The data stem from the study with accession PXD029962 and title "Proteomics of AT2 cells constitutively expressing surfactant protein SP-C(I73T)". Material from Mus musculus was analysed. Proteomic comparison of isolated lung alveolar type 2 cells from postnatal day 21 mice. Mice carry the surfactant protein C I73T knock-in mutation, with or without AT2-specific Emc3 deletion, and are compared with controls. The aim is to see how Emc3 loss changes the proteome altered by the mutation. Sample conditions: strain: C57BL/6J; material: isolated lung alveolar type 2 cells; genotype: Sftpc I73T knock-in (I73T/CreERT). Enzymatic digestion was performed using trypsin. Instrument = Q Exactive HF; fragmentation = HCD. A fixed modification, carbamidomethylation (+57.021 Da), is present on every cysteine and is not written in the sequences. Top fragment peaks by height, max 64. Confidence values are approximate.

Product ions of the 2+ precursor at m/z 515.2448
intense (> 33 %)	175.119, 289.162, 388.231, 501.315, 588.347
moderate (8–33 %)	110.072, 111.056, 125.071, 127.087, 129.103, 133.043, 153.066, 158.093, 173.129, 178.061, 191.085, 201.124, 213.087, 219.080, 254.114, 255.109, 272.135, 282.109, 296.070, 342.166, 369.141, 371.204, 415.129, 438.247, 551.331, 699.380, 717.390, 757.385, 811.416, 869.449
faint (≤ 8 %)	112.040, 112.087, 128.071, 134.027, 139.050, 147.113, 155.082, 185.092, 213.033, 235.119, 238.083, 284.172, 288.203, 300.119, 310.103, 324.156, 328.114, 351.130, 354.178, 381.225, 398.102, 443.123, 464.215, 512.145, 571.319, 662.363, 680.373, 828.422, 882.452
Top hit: M(+15.99)AMELGPHK, 90%
Elemental formula: C43H72N12O13S2
Calculated mass: 1028.4783 Da
Precursor error: -3.2 ppm
Intensity explained: 13%
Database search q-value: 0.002
Source protein: Carbonyl reductase [NADPH] 2 (Cbr2, P08074)
Location: 163-171
Residues whose order the peaks leave open: none
Peak assignments: 110.072 Imm-H, 129.103 y1-H2O, 147.113 y1, 155.082 b2-CH4SO, 191.085 a2, 219.080 b2, 284.172 y2, 381.225 y3, 438.247 y4, 551.331 y5, 662.363 y6-H2O, 680.373 y6, 811.416 y7, 882.452 y8